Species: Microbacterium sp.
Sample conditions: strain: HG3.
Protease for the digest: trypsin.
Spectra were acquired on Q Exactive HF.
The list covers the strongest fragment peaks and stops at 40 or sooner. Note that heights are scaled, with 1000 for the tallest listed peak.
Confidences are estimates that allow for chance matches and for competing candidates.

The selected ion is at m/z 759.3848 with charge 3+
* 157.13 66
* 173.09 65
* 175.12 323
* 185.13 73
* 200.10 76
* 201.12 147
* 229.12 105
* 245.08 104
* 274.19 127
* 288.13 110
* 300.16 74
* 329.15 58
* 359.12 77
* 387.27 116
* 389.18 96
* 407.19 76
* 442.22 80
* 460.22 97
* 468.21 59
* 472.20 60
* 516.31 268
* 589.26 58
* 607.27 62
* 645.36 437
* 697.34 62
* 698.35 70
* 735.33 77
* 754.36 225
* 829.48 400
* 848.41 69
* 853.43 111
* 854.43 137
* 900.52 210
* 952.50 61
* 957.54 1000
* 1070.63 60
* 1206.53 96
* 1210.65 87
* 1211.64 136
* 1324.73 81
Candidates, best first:
  ASFTAEQLDENIGAALEEIVR: 0.99
Mass error: -0.3 ppm; Explained intensity: 79%; Backbone bonds with an ion: 13 of 20; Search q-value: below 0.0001; Neutral mass: 2275.133 Da; Order not shown by the fragments: A1-T4, A5-E6, D9-N11, A15-L16
Matched peaks:
157.13  internal AL-CO
173.09  internal TA
175.12  y1
185.13  internal AL
200.10  internal GAA
201.12  internal LD-CO
229.12  internal LD
245.08  internal DE
274.19  y2
288.13  b3-H2O
329.15  internal AEQ
359.12  internal DEN
387.27  y3
389.18  b4-H2O
407.19  b4
460.22  b5-H2O
472.20  internal LDEN
516.31  y4
589.26  b6-H2O
607.27  b6
645.36  y5
735.33  b7
829.48  y7
848.41  b8
900.52  y8
957.54  y9
1070.63  y10
1206.53  b11